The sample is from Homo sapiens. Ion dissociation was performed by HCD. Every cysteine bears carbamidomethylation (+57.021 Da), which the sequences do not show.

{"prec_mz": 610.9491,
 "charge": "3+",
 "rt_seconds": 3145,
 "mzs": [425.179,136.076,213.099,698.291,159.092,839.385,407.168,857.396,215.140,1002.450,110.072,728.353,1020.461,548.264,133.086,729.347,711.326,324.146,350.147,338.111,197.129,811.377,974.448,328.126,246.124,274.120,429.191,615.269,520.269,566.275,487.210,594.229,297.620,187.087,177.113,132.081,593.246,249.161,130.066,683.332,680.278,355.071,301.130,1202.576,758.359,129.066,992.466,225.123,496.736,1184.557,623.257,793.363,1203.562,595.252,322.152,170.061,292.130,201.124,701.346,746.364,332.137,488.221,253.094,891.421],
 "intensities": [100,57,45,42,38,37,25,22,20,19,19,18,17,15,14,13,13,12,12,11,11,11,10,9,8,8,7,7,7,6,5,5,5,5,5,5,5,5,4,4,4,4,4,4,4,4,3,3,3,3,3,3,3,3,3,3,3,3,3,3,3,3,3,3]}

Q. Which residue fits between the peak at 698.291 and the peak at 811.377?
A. The observed gap, 113.086, agrees with the residue mass of leucine or isoleucine (L/I), 113.084.

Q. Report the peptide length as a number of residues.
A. 14 residues in total.

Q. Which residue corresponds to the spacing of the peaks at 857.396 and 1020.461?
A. Delta = 163.065; match: tyrosine (Y) (residue mass 163.063).

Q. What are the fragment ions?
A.
* 213.10 = y2 +HG
* 328.13 = y3 +D
* 425.18 = y4 +P
* 698.29 = y6 +SW
* 811.38 = y7 +L
* 974.45 = y8 +Y
* 566.28 = b4
* 857.40 = b6 +YQ
* 1020.46 = b7 +Y
* 407.17 = y4-H2O
* 593.25 = y5-H2O
* 680.28 = y6-H2O
* 793.36 = y7-H2O
* 225.12 = b2-H2O
* 548.26 = b4-H2O
* 711.33 = b5-H2O
* 839.39 = b6-H2O
* 1002.45 = b7-H2O
* 1202.58 = b9-H2O
* 1203.56 = b9-NH3
* 215.14 = a2
* 992.47 = a7
* 201.12 = int(LS)
* 246.12 = int(SW-CO)
* 253.09 = int(DH)
* 274.12 = int(SW)
* 292.13 = int(YQ)
* 301.13 = int(HY)
* 324.15 = int(WH)
* 350.15 = int(PDH)
* 429.19 = int(HYQ)
* 487.21 = int(WHY)
* 615.27 = int(WHYQ)
* 110.07 = imm(H)
* 136.08 = imm(Y)
* 159.09 = imm(W)

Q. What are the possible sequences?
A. EIWHYQYLSWPDHG
Conf.: 99%

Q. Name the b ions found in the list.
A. b4, b6 and b7.

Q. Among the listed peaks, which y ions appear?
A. y2, y3, y4, y6, y7 and y8.

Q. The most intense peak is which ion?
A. mz=425.179; ion=y4; description=the last 4 residues (PDHG), charge 1+